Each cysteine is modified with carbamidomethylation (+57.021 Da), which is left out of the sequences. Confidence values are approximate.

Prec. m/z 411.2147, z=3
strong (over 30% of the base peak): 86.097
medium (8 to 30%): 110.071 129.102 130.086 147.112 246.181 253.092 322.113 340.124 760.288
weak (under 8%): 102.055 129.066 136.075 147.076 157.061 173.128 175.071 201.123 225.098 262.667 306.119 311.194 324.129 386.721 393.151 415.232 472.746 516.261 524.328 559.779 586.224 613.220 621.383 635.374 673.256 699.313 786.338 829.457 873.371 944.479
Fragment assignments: 147.11 (y1 +K), 246.18 (y2 +V), 635.37 (y5 +EFI), 386.72 (y6++ +H), 829.46 (y7 +G), 415.23 (y7++), 944.48 (y8 +D), 472.75 (y8++), 516.26 (y9++ +S), 559.78 (y10++ +S), 201.12 (b2 +IS), 873.37 (b8), 129.10 (y1-H2O), 130.09 (y1-NH3), 173.13 (a2), 147.08 (SS-CO internal), 157.06 (SS-H2O internal), 175.07 (SS internal), 306.12 (GHE-H2O internal), 324.13 (GHE internal), 86.10 (L/I immonium), 102.06 (E immonium), 110.07 (H immonium)
Peptide call: ISSDGHEFIVK (prob. 0.99)
Modified residues: none | Molecular formula: C55H86N14O18 | Explained intensity: 69% | Cleavages seen: 9 of 10 | Stretches of unproven order: E7-F8

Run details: Sampled organism(s): Homo sapiens. The sample: strain: HCA2-hTert; material: primary fibroblasts; genotype: ATG7 knockout; treatment: heavy SILAC labeling (13C6 Arg, 13C6 Lys); time: 2 days of labeling; medium: SILAC MEM with 15% dialyzed FBS; setting: confluent quiescent culture. MS2 fragmentation method: HCD.